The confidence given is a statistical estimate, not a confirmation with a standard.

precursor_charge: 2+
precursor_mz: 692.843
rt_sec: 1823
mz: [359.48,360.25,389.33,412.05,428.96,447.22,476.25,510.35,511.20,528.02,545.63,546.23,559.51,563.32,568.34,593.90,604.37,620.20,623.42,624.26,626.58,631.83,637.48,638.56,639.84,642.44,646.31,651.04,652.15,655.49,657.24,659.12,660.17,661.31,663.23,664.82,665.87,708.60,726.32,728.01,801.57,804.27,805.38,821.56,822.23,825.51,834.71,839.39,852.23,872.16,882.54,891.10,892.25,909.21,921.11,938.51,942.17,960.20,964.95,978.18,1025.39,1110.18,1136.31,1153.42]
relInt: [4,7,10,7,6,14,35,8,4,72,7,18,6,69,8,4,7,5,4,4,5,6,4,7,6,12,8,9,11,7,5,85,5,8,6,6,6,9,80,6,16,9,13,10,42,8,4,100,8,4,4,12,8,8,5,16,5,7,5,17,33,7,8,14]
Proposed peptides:
#1 [Carbamidomethyl]-SSQSVLYSSNQK (confidence 75%)
Precursor neutral mass: 1383.671 Da
Annotation: {"389.33": "y3+", "476.25": "y4+", "563.32": "y5+", "726.32": "y6+", "839.39": "y7+", "938.51": "y8+", "1025.39": "y9+", "1153.42": "y10+", "360.25": "b3+", "447.22": "b4+", "546.23": "b5+", "659.12": "b6+", "822.23": "b7+", "804.27": "b7-H2O+", "805.38": "b7-NH3+", "660.17": "b6+ 13C"}

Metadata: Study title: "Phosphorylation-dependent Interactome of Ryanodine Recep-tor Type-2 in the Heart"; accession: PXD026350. Sample from Mus musculus. Protease used: trypsin. Mass spectrometer LTQ Orbitrap Discovery, fragmentation CID. Expect fragment mass errors of up to 0.5 m/z.